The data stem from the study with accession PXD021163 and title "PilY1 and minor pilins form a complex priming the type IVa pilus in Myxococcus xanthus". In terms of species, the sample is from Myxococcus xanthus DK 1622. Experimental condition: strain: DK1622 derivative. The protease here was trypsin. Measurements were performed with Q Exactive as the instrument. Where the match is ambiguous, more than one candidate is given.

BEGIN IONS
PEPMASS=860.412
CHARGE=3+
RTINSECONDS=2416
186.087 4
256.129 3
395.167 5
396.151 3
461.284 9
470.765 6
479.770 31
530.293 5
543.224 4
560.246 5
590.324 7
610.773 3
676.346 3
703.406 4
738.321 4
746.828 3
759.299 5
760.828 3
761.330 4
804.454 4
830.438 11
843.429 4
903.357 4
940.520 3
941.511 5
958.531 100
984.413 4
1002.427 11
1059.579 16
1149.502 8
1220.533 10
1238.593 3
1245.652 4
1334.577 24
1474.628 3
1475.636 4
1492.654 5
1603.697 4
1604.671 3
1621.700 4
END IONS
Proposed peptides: {"SGSNEFHGSVFANWTPGTLEGTRK": 0.99}
Modifications: none | Formula: C113H167N33O37 | Calculated monoisotopic mass: 2578.2201 Da | Explained intensity: 87% | Backbone bonds with an ion: 12 of 23
Fragment assignments: 186.087 int. AN; 256.129 int. TPG; 461.284 y4+; 470.765 y9-H2O++; 479.770 y9++; 530.293 y10++; 590.324 y5+; 610.773 b12++; 703.406 y6+; 759.299 b7+; 760.828 b14++; 761.330 b14++ M+1; 804.454 y7+; 830.438 y15-NH3++; 903.357 b9+; 940.520 y9-H2O+; 941.511 y9-NH3+; 958.531 y9+; 984.413 b10-H2O+; 1002.427 b10+; 1059.579 y10+; 1149.502 b11+; 1220.533 b12+; 1245.652 y11+; 1334.577 b13+; 1603.697 b15-H2O+; 1604.671 b15-NH3+; 1621.700 b15+